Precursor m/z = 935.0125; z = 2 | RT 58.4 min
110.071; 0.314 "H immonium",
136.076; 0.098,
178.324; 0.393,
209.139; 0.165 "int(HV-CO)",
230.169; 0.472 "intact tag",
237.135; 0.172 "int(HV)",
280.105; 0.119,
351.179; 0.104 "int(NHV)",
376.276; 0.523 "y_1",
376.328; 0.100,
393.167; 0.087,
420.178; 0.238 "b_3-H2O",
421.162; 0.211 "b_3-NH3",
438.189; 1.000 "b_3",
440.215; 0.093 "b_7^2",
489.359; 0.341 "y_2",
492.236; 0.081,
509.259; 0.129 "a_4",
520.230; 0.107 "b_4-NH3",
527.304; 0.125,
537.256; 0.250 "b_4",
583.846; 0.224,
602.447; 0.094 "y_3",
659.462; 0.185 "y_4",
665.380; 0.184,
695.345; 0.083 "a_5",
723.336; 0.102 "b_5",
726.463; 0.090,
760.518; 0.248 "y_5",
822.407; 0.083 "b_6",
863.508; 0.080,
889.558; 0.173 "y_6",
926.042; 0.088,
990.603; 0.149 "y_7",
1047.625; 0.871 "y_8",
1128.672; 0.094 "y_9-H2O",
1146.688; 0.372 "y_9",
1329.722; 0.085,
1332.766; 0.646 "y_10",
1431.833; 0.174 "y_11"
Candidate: WNHVWVGTETGILK[+229.1629] (99%)
Modified residues: a TMT 6/10/11-plex tag on K14
Chemical formula: C85[13C]4H134N21[15N]O22
Mass error: -2.3 ppm
Intensity explained: 81%
Backbone bonds with an ion: 11 of 13
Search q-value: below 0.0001
From protein: WD repeat-containing protein 74 (WDR74, Q6RFH5)
Measured neutral mass: 1868.010 Da
Order not shown by the fragments: W1-H3

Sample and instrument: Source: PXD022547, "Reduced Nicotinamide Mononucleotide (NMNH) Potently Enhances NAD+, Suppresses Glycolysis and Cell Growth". Species: Homo sapiens. Recorded for this sample: material: cultured cells. Protein cleavage by trypsin. Data were collected with HCD fragmentation on Orbitrap Fusion Lumos.